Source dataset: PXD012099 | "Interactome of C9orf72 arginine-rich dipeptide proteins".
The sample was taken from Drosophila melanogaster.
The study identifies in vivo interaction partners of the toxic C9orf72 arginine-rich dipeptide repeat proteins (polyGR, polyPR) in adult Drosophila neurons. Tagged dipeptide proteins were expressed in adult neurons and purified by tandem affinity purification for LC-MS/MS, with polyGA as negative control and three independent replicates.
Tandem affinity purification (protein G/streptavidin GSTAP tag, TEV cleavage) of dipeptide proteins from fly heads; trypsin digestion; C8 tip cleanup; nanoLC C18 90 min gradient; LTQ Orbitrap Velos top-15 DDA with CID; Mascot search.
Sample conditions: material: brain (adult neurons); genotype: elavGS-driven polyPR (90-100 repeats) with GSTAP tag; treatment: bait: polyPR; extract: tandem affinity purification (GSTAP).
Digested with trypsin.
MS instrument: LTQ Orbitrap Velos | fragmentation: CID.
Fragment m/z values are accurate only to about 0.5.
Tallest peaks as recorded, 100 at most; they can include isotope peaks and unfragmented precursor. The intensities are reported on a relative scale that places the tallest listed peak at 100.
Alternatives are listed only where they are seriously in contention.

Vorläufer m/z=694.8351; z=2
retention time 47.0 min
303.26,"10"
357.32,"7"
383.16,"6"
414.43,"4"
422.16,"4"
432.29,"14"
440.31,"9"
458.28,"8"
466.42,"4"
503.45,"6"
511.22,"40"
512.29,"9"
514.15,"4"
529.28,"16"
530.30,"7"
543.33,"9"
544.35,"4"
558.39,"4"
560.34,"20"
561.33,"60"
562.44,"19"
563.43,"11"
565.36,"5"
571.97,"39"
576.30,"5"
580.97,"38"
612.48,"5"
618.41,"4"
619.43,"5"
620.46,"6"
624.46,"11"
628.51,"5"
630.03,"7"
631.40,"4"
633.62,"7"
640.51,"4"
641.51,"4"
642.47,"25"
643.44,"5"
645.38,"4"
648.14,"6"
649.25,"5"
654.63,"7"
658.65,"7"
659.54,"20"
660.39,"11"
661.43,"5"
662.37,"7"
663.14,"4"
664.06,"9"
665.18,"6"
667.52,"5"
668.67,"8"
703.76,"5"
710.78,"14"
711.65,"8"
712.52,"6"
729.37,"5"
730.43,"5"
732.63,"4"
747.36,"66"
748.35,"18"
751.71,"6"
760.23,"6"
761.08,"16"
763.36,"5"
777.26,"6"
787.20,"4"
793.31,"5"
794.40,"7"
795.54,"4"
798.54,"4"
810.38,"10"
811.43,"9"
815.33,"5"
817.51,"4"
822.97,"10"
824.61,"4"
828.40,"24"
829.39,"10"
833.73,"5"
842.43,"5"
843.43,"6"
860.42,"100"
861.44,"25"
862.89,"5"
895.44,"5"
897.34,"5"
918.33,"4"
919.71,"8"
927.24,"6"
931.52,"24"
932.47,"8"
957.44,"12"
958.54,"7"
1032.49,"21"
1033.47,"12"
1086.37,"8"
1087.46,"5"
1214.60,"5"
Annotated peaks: 303.26 [y(2)] | 432.29 [y(3)] | 561.33 [y(4)] | 747.36 [y(5)] | 860.42 [y(6)] | 931.52 [y(7)] | 1032.49 [y(8)] | 580.97 [y(9)^2] | 357.32 [b(3)] | 458.28 [b(4)] | 529.28 [b(5)] | 642.47 [b(6)] | 828.40 [b(7)] | 957.44 [b(8)] | 1214.60 [b(10)] | 543.33 [y(4)-H2O] | 729.37 [y(5)-H2O] | 842.43 [y(6)-H2O] | 843.43 [y(6)-NH3] | 571.97 [y(9)-H2O^2] | 440.31 [b(4)-H2O] | 511.22 [b(5)-H2O] | 624.46 [b(6)-H2O] | 810.38 [b(7)-H2O] | 530.30 [b(5) isotope] | 562.44 [y(4) isotope] | 643.44 [b(6) isotope] | 748.35 [y(5) isotope] | 829.39 [b(7) isotope] | 861.44 [y(6) isotope] | 932.47 [y(7) isotope] | 958.54 [b(8) isotope] | 1033.47 [y(8) isotope]
Best candidate: DIQTALE(cam)EEQR
Assignment confidence: 90%
Lower-ranked matches: none found
Precursor error: -1.6 ppm | Explained intensity: 61% | Bonds covered: 9 of 10 | Order not shown by the fragments: D1-I2